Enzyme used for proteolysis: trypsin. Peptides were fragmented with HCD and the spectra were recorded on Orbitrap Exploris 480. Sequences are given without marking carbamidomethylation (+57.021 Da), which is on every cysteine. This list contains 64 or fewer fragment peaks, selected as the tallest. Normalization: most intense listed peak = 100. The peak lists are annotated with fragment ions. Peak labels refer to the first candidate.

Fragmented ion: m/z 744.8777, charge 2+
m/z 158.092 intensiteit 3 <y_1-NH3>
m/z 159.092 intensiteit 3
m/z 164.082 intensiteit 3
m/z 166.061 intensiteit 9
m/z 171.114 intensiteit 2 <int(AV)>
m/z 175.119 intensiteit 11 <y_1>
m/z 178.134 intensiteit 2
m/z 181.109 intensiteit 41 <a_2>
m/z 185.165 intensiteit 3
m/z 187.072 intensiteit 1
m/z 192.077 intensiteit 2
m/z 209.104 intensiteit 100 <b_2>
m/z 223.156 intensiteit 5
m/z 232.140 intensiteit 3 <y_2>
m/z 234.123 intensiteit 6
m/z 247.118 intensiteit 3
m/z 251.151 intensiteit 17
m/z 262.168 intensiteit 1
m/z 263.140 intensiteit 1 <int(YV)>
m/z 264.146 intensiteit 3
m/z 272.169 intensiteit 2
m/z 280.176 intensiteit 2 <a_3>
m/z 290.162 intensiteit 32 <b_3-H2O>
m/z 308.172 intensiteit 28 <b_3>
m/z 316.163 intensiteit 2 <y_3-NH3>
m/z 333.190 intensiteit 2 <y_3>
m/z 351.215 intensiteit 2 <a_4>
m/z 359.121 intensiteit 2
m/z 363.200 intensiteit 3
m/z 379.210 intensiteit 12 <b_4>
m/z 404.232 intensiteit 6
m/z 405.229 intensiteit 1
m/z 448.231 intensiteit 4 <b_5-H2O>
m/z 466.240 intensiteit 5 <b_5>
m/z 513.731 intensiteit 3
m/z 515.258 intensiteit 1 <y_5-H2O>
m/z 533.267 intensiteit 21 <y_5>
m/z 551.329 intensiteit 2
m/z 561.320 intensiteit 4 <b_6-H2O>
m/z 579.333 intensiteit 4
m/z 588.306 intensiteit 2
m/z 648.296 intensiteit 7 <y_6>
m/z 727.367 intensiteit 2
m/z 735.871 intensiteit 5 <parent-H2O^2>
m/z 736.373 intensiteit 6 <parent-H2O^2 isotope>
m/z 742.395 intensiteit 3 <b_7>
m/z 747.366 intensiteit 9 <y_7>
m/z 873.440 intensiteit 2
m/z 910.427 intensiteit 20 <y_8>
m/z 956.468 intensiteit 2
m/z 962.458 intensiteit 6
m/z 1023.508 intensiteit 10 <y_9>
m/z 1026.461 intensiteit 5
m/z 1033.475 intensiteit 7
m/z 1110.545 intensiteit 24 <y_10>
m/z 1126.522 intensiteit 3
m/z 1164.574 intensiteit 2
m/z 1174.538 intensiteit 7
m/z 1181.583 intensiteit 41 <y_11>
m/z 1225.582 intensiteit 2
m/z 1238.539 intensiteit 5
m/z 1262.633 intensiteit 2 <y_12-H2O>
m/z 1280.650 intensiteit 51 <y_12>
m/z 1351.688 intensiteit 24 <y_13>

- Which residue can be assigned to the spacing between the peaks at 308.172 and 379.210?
  Difference 71.038, in line with alanine (A) (residue mass 71.037).

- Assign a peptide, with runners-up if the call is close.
  HAVASLYVDEATGR - 99%

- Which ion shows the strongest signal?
  m/z 209.104 is b_2: the first 2 residues (HA), charge 1+.

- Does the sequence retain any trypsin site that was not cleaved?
  There are none.

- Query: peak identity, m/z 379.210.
  The signal at m/z 379.210 is annotated b_4: the first 4 residues (HAVA), charge 1+.

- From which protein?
  FYVE-type domain-containing protein (A0A8R2LUL6), residues 375 to 388.